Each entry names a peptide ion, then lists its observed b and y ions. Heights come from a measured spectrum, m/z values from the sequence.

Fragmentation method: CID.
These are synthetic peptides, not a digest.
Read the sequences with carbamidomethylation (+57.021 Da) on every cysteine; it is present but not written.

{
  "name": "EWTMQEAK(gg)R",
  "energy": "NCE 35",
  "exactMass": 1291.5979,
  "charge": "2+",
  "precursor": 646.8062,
  "peakList": [[617.337, 999, "y4"], [745.395, 839, "y5"], [977.483, 599, "y7"], [488.294, 579, "y3"], [489.245, 480, "y7(2+)"], [417.257, 430, "y2"], [876.356, 410, "b7"], [582.285, 270, "y8(2+)"], [1118.494, 130, "b8"], [316.129, 120, "b2"], [548.217, 80, "b4"], [805.319, 80, "b6"], [373.201, 70, "y5(2+)"], [676.276, 60, "b5"], [559.750, 40, "b8(2+)"], [309.172, 30, "y4(2+)"], [1163.563, 20, "y8"]]
}

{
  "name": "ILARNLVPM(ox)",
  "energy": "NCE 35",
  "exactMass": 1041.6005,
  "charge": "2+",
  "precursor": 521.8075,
  "peakList": [[780.509, 999, "b7"], [263.106, 729, "y2"], [362.174, 50, "y3"], [681.441, 50, "b6"], [166.053, 30, "y1"], [439.285, 20, "b8(2+)"], [816.440, 20, "y7"]]
}

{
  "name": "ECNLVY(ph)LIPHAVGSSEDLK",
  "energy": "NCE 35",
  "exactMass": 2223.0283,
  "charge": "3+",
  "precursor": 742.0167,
  "peakList": [[804.887, 999, "y14(2+)"], [854.421, 859, "y15(2+)"], [570.288, 350, "y11(2+)"], [683.372, 250, "y13(2+)"], [967.985, 240, "y17(2+)"], [626.830, 230, "y12(2+)"], [910.963, 200, "y16(2+)"], [735.352, 100, "y7"], [678.330, 70, "y6"], [695.815, 70, "b11(2+)"], [521.762, 60, "y10(2+)"], [1139.569, 60, "y11"], [517.208, 50, "b4"], [859.306, 50, "b6"], [260.197, 40, "y2"], [660.296, 40, "b10(2+)"], [905.457, 40, "y9"], [972.390, 40, "b7"], [1085.474, 40, "b8"], [834.420, 30, "y8"], [860.892, 30, "b15(2+)"], [982.927, 30, "b17(2+)"], [1039.469, 30, "b18(2+)"], [290.081, 20, "b2"], [368.180, 20, "y7(2+)"], [375.224, 20, "y3"], [504.266, 20, "y4"], [591.298, 20, "y5"], [616.276, 20, "b5"], [1042.516, 20, "y10"], [1048.000, 20, "y18(2+)"], [296.153, 10, "y5(2+)"], [404.123, 10, "b3"], [417.714, 10, "y8(2+)"], [925.413, 10, "b16(2+)"], [1319.585, 10, "b10"]]
}